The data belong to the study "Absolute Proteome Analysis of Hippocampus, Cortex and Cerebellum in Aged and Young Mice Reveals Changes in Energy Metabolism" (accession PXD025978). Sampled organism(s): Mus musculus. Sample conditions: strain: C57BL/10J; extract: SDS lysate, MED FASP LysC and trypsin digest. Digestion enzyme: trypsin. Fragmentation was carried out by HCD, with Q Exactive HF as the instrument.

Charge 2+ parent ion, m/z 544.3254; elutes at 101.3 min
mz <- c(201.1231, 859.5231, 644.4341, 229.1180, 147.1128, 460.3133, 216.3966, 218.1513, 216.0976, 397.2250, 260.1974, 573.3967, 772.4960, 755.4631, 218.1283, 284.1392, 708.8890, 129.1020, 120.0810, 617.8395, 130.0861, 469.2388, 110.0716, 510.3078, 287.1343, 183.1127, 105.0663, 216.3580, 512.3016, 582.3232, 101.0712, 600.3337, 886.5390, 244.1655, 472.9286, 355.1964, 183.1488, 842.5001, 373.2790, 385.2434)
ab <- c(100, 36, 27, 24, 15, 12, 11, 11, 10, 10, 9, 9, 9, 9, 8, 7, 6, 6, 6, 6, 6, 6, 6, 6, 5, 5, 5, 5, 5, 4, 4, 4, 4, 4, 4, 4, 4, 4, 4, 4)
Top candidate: DLSQALSLIK (confidence 90%)
Theoretical neutral mass: 1086.6285 Da; Intensity explained: 70%; From protein: Rho guanine nucleotide exchange factor 18 (Arhgef18, Q6P9R4); Position in protein: 664-673; Precursor neutral mass: 1086.636 Da; Order not fixed by the main ion series: D1-L2
Annotated peaks: 147.1128 y1, 260.1974 y2, 373.2790 y3, 460.3133 y4, 573.3967 y5, 644.4341 y6, 772.4960 y7, 859.5231 y8, 229.1180 b2, 129.1020 y1-H2O, 130.0861 y1-NH3, 755.4631 y7-NH3, 842.5001 y8-NH3, 201.1231 a2, 216.0976 int. SQ, 287.1343 int. SQA, 385.2434 int. ALSL, 101.0712 imm Q